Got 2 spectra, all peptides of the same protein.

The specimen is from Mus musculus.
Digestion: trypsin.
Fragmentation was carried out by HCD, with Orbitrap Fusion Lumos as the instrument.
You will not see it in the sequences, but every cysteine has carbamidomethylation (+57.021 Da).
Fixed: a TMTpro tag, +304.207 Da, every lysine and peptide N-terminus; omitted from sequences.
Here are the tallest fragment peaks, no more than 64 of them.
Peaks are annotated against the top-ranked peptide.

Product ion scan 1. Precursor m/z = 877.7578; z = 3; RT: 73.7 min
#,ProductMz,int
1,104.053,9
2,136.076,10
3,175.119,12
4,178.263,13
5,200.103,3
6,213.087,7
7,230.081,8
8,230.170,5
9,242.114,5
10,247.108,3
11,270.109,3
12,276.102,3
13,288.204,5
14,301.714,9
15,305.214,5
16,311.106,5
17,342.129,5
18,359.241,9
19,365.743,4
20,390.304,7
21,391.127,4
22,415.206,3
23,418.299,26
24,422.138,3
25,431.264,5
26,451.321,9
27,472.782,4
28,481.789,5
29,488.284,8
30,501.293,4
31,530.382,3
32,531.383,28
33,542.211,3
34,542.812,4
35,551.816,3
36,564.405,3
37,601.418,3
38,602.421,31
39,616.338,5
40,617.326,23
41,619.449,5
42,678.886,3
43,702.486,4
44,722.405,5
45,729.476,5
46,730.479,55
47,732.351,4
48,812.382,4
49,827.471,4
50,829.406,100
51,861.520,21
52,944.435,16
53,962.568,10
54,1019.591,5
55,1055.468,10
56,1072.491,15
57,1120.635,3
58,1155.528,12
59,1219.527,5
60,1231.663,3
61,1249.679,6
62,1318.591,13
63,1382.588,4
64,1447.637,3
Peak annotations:
* 175.12 = y1
* 288.20 = y2
* 359.24 = y3
* 488.28 = y4
* 617.33 = y5
* 732.35 = y6
* 829.41 = y7
* 415.21 = y7(2+)
* 944.44 = y8
* 1072.49 = y9
* 1219.53 = y10
* 1382.59 = y11
* 418.30 = b1
* 531.38 = b2
* 602.42 = b3
* 730.48 = b4
* 861.52 = b5
* 962.57 = b6
* 1019.59 = b7
* 1120.64 = b8
* 1249.68 = b9
* 812.38 = y7-NH3
* 1055.47 = y9-NH3
* 1155.53 = y10-CH4SO
* 1318.59 = y11-CH4SO
* 1447.64 = y12-CH4SO
* 1231.66 = b9-H2O
* 390.30 = a1
* 702.49 = a4
* 200.10 = internal-AQ
* 213.09 = internal-DP
* 276.10 = internal-M[Oxidation]Q
* 311.11 = internal-YM[Oxidation]
* 342.13 = internal-PDE
* 391.13 = internal-M[Oxidation]QD
* 542.21 = internal-PDEEA
* 104.05 = imm(M)
* 136.08 = imm(Y)
* 305.21 = intact tag
Best match: ILAQMTGTEYM[Oxidation]QDPDEEALR (confident, 99%)

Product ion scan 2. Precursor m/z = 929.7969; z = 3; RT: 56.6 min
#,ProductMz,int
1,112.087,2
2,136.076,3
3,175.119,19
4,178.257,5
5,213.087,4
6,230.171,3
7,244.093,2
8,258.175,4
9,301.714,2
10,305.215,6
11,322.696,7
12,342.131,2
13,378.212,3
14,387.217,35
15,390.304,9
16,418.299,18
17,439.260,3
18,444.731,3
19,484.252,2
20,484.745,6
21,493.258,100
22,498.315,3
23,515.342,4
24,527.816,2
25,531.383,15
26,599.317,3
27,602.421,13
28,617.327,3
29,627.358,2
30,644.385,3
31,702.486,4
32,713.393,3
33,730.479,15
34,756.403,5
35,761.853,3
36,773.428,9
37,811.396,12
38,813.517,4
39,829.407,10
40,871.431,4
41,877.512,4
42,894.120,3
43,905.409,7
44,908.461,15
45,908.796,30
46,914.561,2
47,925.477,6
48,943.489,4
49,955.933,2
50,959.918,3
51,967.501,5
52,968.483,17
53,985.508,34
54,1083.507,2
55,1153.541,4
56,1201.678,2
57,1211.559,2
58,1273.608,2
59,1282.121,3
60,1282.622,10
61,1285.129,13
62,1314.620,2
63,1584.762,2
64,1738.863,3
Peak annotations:
* 175.12 = y1
* 515.34 = y4
* 258.18 = y4(2+)
* 644.39 = y5
* 322.70 = y5(2+)
* 773.43 = y6
* 387.22 = y6(2+)
* 444.73 = y7(2+)
* 985.51 = y8
* 493.26 = y8(2+)
* 761.85 = y12(2+)
* 905.41 = y15(2+)
* 955.93 = y16(2+)
* 418.30 = b1
* 531.38 = b2
* 602.42 = b3
* 730.48 = b4
* 877.51 = b5
* 498.32 = y4-NH3
* 627.36 = y5-NH3
* 756.40 = y6-NH3
* 378.21 = y6-H2O(2+)
* 871.43 = y7-NH3
* 967.50 = y8-H2O
* 968.48 = y8-NH3
* 484.25 = y8-H2O(2+)
* 484.75 = y8-NH3(2+)
* 1083.51 = y9-NH3
* 1211.56 = y10-NH3
* 813.52 = b5-CH4SO
* 914.56 = b6-CH4SO
* 1201.68 = b9-CH4SO
* 1738.86 = b13-CH4SO
* 390.30 = a1
* 702.49 = a4
* 908.46 = prec-CH4SO(3+)
* 213.09 = internal-DP
* 244.09 = internal-QD
* 342.13 = internal-PDE
* 112.09 = imm(R-NH3)
* 136.08 = imm(Y)
* 305.22 = intact tag
* 908.80 = prec-CH4SO(3+) iso1
Best match: ILAQM[Oxidation]TGTEYMQDPDEEALRR (confident, 99%)

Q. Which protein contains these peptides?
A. LIM domain-binding protein 3 (Ldb3, Q9JKS4).

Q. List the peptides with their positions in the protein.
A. ILAQMTGTEYMQDPDEEALR (274-293), ILAQMTGTEYMQDPDEEALRR (274-294).

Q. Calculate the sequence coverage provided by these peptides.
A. Of the 723 residues in the protein, the peptides cover 21, or 3%.